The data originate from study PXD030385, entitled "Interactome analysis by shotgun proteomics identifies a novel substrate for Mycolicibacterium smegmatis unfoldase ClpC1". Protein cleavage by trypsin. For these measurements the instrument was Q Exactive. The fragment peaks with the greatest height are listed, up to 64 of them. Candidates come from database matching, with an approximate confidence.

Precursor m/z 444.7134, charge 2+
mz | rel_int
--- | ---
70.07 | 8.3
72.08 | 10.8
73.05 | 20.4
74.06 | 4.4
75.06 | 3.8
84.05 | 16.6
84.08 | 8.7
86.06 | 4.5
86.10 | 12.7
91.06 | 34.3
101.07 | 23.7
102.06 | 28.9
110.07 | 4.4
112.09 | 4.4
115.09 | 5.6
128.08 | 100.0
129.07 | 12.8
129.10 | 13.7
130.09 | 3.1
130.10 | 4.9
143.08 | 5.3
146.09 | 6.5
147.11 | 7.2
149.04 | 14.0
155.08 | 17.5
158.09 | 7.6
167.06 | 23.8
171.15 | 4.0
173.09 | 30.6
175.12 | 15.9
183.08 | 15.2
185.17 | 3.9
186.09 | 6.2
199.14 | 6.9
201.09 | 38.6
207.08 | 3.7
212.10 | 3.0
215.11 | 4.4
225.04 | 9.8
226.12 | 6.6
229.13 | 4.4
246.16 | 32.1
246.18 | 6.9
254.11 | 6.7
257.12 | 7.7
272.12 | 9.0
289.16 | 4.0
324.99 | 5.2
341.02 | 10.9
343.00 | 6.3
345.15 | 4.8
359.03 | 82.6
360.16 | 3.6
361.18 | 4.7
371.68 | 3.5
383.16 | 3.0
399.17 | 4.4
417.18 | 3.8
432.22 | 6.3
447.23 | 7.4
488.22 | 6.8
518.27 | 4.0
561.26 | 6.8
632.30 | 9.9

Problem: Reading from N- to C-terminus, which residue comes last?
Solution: Arginine [R].

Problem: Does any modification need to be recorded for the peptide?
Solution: Nope.

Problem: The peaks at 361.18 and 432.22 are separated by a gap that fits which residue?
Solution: A residue mass of 71.04, that of alanine (A), matches the observed gap of 71.04.

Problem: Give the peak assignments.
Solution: 175.12 = y1 +R; 246.16 = y2 +A; 361.18 = y3 +D; 432.22 = y4 +A; 561.26 = y5 +E; 632.30 = y6 +A; 129.07 = b2 +AG; 257.12 = b3 +Q; 158.09 = y1-17; 371.68 = y7-18^2; 101.07 = a2; 229.13 = a3; 84.05 = Imm-E-18; 102.06 = Imm-E; 112.09 = Imm-R-17

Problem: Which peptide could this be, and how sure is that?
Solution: AGQAEADAR
ID confidence: near certain

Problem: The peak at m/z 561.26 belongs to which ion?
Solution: The peak at m/z 561.26 is the ion y5, which here means the last 5 residues (EADAR), charge 1+.

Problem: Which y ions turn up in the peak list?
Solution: y1, y2, y3, y4, y5 and y6.

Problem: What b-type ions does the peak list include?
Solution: b2 and b3.

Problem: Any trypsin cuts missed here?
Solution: Zero.